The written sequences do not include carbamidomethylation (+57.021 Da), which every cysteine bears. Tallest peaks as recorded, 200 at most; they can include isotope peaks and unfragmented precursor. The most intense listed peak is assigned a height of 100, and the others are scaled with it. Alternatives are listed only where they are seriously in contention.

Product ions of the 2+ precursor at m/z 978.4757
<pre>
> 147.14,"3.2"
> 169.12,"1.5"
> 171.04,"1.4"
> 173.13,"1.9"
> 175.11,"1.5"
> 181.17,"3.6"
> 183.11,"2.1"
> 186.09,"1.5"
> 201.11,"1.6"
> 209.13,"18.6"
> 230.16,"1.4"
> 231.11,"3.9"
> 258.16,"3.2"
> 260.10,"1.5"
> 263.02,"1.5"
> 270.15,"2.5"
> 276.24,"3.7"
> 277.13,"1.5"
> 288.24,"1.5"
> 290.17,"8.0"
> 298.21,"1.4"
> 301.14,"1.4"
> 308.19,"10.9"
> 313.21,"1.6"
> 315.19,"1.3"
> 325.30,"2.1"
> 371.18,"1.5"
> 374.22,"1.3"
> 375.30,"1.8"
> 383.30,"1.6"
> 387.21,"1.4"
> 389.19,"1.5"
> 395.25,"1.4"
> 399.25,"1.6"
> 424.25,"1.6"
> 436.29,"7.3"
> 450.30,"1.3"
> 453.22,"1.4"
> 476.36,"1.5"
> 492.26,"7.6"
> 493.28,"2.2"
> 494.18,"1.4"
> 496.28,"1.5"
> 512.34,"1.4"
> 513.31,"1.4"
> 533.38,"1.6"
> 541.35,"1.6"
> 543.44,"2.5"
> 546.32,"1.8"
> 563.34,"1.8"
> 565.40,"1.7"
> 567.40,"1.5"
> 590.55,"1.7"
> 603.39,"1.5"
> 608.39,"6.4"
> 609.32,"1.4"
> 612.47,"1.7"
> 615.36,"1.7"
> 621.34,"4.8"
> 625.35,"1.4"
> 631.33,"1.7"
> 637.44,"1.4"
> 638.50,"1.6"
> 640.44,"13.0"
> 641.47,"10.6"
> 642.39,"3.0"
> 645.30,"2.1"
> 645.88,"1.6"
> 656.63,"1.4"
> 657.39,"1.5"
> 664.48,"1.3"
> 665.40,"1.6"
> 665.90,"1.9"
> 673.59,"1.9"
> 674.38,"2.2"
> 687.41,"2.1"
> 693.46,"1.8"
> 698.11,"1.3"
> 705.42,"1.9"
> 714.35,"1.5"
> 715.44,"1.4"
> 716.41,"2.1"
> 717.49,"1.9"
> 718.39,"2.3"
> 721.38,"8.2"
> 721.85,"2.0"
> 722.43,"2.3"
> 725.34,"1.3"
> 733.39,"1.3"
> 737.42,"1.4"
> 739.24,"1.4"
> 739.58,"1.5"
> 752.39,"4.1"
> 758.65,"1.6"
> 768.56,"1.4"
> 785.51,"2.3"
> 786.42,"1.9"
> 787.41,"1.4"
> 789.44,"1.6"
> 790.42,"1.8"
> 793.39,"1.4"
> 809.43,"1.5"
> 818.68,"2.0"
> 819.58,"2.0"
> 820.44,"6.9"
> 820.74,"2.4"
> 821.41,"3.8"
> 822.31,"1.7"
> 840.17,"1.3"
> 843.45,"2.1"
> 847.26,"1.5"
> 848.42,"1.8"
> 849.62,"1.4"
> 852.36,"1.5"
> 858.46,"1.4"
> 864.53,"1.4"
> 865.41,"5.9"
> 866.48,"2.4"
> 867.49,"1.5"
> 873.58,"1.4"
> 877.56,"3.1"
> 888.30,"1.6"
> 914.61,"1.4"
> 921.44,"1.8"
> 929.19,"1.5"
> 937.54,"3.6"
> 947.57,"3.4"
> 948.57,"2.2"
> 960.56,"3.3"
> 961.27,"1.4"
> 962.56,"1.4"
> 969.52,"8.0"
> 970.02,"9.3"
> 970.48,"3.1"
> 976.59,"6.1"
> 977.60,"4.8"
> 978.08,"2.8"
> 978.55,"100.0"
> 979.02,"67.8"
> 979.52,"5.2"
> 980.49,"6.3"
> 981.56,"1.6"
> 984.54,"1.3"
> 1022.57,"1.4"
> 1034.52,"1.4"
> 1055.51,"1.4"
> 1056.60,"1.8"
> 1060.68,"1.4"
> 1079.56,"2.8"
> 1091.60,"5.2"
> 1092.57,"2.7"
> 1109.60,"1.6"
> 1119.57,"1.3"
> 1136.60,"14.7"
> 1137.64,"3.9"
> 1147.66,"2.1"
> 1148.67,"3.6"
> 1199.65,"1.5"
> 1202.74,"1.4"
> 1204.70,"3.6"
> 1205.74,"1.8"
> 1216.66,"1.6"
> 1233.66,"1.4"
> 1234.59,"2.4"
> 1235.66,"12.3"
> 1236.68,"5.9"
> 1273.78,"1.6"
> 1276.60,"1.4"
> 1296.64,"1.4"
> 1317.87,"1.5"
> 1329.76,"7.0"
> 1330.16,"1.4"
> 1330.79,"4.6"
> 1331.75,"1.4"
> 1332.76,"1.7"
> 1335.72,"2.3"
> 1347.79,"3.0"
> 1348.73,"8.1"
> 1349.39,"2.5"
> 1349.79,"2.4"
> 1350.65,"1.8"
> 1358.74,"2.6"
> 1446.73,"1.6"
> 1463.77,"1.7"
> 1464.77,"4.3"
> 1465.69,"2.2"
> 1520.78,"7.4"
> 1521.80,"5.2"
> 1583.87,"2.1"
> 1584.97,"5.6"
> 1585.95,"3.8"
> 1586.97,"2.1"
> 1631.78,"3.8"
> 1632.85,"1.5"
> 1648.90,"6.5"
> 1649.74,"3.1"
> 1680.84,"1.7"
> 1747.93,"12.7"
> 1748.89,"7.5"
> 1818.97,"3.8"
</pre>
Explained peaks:
147.14	y1
276.24	y2
492.26	y4
621.34	y5
752.39	y6
865.41	y7
980.49	y8
1079.56	y9
1136.60	y10
1235.66	y11
1348.73	y12
1463.77	y13
1520.78	y14
1648.90	y15
1747.93	y16
1818.97	y17
209.13	b2
308.19	b3
436.29	b4
493.28	b5
608.39	b6
721.38	b7
820.44	b8
877.56	b9
1091.60	b11
1204.70	b12
1335.72	b13
1464.77	b14
1680.84	b16
258.16	y2-H2O
387.21	y3-H2O
848.42	y7-NH3
962.56	y8-H2O
1119.57	y10-NH3
1631.78	y15-NH3
290.17	b3-H2O
476.36	b5-NH3
181.17	a2
693.46	a7
969.52	precursor-H2O²⁺
609.32	b6 M+1
866.48	y7 M+1
981.56	y8 M+1
1092.57	b11 M+1
1137.64	y10 M+1
1205.74	b12 M+1
1236.68	y11 M+1
1465.69	b14 M+1
1521.80	y14 M+1
1632.85	y15-NH3 M+1
1649.74	y15 M+1
1748.89	y16 M+1
Best match: HAVQGDIVGVDLMESEEK - 99%
Modified residues: none | Formula: C82H134N22O31S | Theoretical neutral mass: 1954.9306 Da | Precursor mass error: +3.2 ppm | Explained intensity: 35% | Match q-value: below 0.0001 | From protein: Lysine biosynthesis enzyme LysX (Nmar_1295, A9A1L2) | Protein positions: 226-243 | Observed mass: 1954.937 Da

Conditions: Biological source: Nitrosopumilus maritimus SCM1. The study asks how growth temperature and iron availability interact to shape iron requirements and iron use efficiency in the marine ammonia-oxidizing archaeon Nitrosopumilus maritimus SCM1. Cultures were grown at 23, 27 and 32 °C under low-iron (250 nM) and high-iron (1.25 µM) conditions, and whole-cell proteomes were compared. Conditions of this sample: strain: SCM1; material: whole cells; medium: trace metal clean medium with 1 mM ammonia. Proteolysis: trypsin. Instrument: Orbitrap Fusion. Low-resolution MS/MS; allow 0.5 m/z on fragment masses.